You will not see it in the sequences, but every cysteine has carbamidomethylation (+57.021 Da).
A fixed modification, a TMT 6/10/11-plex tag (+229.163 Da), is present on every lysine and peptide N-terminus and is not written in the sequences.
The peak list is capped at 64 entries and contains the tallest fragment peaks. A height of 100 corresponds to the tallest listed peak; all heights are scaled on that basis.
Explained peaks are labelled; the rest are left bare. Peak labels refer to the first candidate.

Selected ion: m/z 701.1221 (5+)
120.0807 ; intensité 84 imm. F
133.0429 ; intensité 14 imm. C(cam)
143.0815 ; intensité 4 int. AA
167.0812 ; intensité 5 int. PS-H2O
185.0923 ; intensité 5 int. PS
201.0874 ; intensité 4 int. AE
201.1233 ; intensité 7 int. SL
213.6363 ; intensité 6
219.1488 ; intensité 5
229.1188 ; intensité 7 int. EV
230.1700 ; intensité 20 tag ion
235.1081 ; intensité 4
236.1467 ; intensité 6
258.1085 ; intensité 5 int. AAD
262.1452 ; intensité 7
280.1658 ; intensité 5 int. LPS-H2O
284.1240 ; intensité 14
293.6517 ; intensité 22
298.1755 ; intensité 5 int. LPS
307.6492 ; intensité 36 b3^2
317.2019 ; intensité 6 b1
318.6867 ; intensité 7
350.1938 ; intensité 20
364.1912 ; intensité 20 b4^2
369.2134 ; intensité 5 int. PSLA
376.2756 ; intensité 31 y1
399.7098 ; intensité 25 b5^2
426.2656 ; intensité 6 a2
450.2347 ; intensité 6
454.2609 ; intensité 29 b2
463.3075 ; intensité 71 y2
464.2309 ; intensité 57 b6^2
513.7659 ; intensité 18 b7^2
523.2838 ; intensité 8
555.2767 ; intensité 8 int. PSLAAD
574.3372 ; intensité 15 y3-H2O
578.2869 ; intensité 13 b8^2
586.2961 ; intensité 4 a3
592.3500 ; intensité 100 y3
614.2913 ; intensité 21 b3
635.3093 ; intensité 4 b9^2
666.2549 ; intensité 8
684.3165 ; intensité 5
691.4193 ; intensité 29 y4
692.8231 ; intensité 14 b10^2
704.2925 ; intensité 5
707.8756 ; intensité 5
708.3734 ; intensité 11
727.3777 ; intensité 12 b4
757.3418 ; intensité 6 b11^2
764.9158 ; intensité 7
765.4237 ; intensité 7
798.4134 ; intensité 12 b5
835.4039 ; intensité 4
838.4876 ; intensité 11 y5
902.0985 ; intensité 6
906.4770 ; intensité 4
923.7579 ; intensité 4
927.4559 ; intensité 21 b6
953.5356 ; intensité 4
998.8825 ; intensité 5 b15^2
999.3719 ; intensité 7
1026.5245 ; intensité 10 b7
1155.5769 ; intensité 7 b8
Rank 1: SHCIAEVENDEM(+15.99)PADLPSLAADFVESK and an iron(III) ion in place of three protons (+52.911 Da), position not fixed by the fragments - 65% / SHCIAEVENDEMP(+15.99)ADLPSLAADFVESK, carrying an iron(III) ion in place of three protons (+52.911 Da) at an undetermined site - 20% / SHCIAEVENDEMPADLP(+15.99)SLAADFVESK with an iron(III) ion in place of three protons (+52.911 Da); the site is not settled - 5%
Localization is not certain.
Protein: Albumin (ALB, P02768)
Protein positions: 311-337
Species: Homo sapiens
Measured neutral mass: 3500.574 Da

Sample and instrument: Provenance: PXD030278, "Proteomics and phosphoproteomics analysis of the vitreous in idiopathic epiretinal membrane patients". The origin of the sample is Homo sapiens. Conditions of this sample: material: vitreous humor. Enzymatic digestion was performed using trypsin. Precursors were fragmented using HCD; instrument: Orbitrap Exploris 480.